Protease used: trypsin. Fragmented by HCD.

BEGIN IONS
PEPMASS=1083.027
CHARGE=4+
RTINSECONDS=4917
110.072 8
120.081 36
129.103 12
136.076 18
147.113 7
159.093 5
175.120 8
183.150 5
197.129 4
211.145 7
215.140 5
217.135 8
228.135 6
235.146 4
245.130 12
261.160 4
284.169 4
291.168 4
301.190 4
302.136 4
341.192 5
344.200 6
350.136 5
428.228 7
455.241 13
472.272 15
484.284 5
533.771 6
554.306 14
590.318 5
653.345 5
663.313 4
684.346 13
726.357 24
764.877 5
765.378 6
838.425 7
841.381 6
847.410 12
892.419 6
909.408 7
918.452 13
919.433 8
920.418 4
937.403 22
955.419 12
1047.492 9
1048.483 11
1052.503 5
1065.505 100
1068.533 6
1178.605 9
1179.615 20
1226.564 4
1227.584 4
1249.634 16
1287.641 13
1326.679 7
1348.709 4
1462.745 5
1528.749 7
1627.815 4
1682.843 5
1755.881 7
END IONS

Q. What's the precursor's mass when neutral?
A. In daltons, 4328.079, from (m/z − 1.00728) × 4.

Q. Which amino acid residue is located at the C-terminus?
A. It is lysine (K).

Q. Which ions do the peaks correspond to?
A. 147.11 = y1 | 291.17 = y3 | 428.23 = y4 | 684.35 = y7 | 847.41 = y8 | 918.45 = y9 | 1065.51 = y10 | 1178.61 = y11 | 1249.63 = y12 | 1348.71 = y13 | 1462.75 = y14 | 1682.84 = y16 | 1287.64 = y24(2+) | 653.35 = b6 | 838.43 = b8 | 533.77 = b10(2+) | 1179.62 = b11 | 590.32 = b11(2+) | 1326.68 = b12 | 1528.75 = b14 | 764.88 = b14(2+) | 1627.82 = b15 | 1755.88 = b16 | 129.10 = y1-H2O | 1047.49 = y10-H2O | 1048.48 = y10-NH3 | 245.13 = b2-H2O | 235.15 = a2 | 228.14 = QV internal | 261.16 = LF internal | 302.14 = SDV internal | 344.20 = PFV internal | 350.14 = FSD internal | 110.07 = Imm-H | 120.08 = Imm-F | 136.08 = Imm-Y | 765.38 = b14(2+) 13C

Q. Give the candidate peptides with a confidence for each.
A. VYGPHVGQVELFSDVQPFVQSAFDGYNVAIFAYGQAHSGK
Reliability: 0.99

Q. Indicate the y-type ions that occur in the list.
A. y1, y3, y4, y7, y8, y9, y10, y11, y12, y13, y14, y16 and y24.

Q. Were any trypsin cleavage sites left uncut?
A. No missed cleavages.

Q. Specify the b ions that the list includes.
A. b6, b8, b10, b11, b12, b14, b15 and b16.